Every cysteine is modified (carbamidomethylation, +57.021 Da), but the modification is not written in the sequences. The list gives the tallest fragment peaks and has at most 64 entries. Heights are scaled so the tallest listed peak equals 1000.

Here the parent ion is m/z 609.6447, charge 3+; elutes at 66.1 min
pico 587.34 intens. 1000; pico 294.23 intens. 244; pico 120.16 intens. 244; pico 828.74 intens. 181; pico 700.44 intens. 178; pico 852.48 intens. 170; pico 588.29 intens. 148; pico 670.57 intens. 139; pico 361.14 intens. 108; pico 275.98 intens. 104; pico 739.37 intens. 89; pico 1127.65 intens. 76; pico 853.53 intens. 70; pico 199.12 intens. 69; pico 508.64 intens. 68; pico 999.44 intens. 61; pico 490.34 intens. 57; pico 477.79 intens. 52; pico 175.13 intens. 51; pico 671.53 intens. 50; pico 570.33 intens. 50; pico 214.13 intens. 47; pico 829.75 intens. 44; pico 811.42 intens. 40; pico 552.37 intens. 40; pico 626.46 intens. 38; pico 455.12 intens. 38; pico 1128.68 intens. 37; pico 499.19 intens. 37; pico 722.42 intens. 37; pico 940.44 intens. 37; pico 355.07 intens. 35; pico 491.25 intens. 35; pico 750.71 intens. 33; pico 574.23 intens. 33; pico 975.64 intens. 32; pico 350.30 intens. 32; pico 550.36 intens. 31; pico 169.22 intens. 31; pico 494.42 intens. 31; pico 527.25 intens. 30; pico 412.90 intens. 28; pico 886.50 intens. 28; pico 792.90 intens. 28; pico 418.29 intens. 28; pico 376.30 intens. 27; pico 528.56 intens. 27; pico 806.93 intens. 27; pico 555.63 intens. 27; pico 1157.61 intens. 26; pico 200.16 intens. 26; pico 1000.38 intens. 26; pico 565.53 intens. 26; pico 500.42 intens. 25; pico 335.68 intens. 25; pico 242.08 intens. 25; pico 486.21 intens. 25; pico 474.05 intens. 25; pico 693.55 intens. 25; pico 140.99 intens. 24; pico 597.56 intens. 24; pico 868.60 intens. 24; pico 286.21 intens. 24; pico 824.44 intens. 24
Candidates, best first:
#1 LWHTSNLFQIPEGER: 99%
Mods: none
Precursor error: +0.6 ppm
Cleavages seen: 7 of 14
Protein: Acetylornithine aminotransferase (argD, A0A2N9AL58)
Taxon: Methylorubrum extorquens
Order not shown by the fragments: L1-N6, F8-Q9, G13-E14
Fragment matches: y1 175.13, y3 361.14, y4 490.34, y5 587.34, y5²⁺ 294.23, y6 700.44, y8 975.64, b6 739.37, b7 852.48, b9 1127.65, y2-H2O 286.21, y5-NH3 570.33, y7-NH3 811.42, b6-NH3 722.42, immonium F 120.16, y5+i 588.29, b7+i 853.53, b9+i 1128.68

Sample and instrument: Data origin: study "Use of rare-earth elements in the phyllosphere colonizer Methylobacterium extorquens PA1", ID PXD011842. The sample originates from Methylorubrum extorquens PA1. The proteins had been digested by trypsin. The instrument in this experiment was Orbitrap Fusion; ions were fragmented by HCD. Fragments were measured at unit resolution, so match them within 0.5 m/z.